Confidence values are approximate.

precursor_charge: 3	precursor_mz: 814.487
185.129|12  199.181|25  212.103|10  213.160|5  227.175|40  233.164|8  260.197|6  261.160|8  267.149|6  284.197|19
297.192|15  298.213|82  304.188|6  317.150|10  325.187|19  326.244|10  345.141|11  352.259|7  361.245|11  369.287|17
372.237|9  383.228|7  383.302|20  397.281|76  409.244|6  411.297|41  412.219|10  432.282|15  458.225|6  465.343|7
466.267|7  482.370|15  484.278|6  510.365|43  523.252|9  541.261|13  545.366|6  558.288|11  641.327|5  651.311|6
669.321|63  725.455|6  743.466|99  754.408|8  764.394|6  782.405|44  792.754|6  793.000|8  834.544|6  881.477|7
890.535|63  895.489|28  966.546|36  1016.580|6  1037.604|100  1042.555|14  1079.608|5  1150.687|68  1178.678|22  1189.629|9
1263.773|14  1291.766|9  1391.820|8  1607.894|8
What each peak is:
  260.197 y2 +LK
  361.245 y3 +T
  432.282 y4 +A
  545.366 y5 +I
  743.466 y7 +PT
  372.237 y7 2+
  890.535 y8 +F
  1037.604 y9 +F
  1150.687 y10 +L
  1263.773 y11 +I
  1391.820 y12 +Q
  1607.894 y14 +SE
  966.546 y18 2+
  227.175 b2 +IL
  298.213 b3 +A
  411.297 b4 +L
  510.365 b5 +V
  834.544 b9
  1178.678 b12 +SEQ
  1291.766 b13 +I
  725.455 y7-H2O
  199.181 a2
  383.302 a4
  482.370 a5
  185.129 int LA
  212.103 int PGG
  213.160 int LV
  233.164 int LF-CO
  261.160 int LF
  284.197 int ALV
  325.187 int PGGI
  345.141 int SEQ
  383.228 int PTIA
  397.281 int LALV
  412.219 int PGGIS
  458.225 int ISEQ
  484.278 int EQIL
  541.261 int PGGISE
Best candidate: ILALVPGGISEQILFFPTIATLK
Certainty: 99%
Elemental formula: C118H193N25O30
Monoisotopic mass: 2440.4345 Da
Intensity explained: 75%
Backbone bonds with an ion: 15 of 22
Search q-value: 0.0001
Protein: Slr0606 protein (slr0606, P74753)
Protein's organism: Synechocystis sp.
Precursor neutral mass: 2440.439 Da

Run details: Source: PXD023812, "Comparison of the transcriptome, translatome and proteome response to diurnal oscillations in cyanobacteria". Organism of origin: Synechocystis sp. PCC 6803 substr. GT-I. Sample conditions: strain: PCC 6803 substrain GT-I; material: cells; medium: BG-11; setting: turbidostat photobioreactor, artificial day-night light regime, 7% CO2. Enzyme: trypsin. Mass spectrometer Q Exactive HF, fragmentation HCD.